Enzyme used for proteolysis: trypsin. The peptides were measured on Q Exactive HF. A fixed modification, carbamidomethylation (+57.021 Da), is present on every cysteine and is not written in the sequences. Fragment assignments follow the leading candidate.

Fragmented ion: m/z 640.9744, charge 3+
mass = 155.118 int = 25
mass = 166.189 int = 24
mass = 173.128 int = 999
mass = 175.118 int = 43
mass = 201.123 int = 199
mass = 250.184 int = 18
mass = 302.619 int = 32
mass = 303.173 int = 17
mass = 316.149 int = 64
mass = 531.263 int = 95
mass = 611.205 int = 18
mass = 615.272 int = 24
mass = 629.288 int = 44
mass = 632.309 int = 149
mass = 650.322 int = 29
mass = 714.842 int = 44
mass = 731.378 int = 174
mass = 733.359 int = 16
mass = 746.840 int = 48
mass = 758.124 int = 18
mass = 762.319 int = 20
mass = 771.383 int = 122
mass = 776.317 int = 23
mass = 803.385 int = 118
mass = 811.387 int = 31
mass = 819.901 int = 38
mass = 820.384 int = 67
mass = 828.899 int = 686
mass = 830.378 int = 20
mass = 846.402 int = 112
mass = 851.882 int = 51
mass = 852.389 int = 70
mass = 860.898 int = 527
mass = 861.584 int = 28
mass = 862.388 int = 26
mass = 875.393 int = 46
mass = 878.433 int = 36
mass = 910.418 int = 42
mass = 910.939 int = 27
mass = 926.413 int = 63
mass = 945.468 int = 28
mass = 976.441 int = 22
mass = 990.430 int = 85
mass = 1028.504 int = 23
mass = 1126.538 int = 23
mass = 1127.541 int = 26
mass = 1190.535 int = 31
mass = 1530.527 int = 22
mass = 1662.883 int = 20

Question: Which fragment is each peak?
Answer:
175.118  y1
303.173  y2
531.263  y4
632.309  y5
731.378  y6
846.402  y7
945.468  y8
746.840  y12^2
803.385  y13^2
860.898  y14^2
201.123  b2
316.149  b3
976.441  b8
1190.535  b10
1028.504  y9-CH4SO
714.842  y12-CH4SO^2
771.383  y13-CH4SO^2
828.899  y14-CH4SO^2
851.882  y14-H2O^2
852.389  y14-NH3^2
811.387  b7-H2O
1126.538  b10-CH4SO
173.128  a2
1127.541  b10-CH4SO iso1

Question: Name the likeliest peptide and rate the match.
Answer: TVDLERDM[Oxidation]VDVTNNQR, 99%

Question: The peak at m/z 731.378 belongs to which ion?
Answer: The identity of the m/z 731.378 peak is y6: the last 6 residues (VTNNQR), charge 1+.

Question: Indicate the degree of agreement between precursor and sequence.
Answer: The error is +0.3 ppm, given a calculated m/z of 640.9742.

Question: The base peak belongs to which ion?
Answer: The peak at m/z 173.128 is a2: the first 2 residues (TV), charge 1+, minus CO.

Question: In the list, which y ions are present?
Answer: y1, y2, y4, y5, y6, y7, y8, y12, y13 and y14.